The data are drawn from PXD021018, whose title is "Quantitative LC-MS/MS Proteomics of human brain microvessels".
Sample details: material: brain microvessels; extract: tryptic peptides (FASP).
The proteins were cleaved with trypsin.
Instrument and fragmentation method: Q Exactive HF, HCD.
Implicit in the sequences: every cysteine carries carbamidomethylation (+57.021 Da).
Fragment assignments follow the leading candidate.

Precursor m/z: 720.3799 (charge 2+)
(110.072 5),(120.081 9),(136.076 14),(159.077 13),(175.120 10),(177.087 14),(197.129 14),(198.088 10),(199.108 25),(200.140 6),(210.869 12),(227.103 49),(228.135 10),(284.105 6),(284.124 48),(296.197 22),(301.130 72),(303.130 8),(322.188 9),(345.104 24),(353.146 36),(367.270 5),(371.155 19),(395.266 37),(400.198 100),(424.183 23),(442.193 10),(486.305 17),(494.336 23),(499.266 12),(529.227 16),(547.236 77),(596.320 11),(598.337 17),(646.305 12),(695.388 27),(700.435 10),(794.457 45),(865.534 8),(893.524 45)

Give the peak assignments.
imm(H)	110.072
imm(Y)	136.076
y2-H2O	159.077
y2	177.087
internal VP	197.129
internal PE-CO	199.108
internal PE	227.103
internal PEG	284.124
internal VPV	296.197
b2	301.130
y4-H2O	303.130
internal PEGS	371.155
internal VPVV	395.266
b3	400.198
internal PEGSA	442.193
internal PVVVV	494.336
y6-H2O	529.227
y6	547.236
b5	596.320
y7	646.305
b6	695.388
b7	794.457
a8	865.534
b8	893.524

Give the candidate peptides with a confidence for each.
YHVPVVVVPEGSAS
Probability correct: 99%

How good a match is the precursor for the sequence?
Computed m/z 720.3801, giving -0.3 ppm error.

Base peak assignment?
The ion b3 gives the peak at m/z 400.198; it corresponds to the first 3 residues (YHV), charge 1+.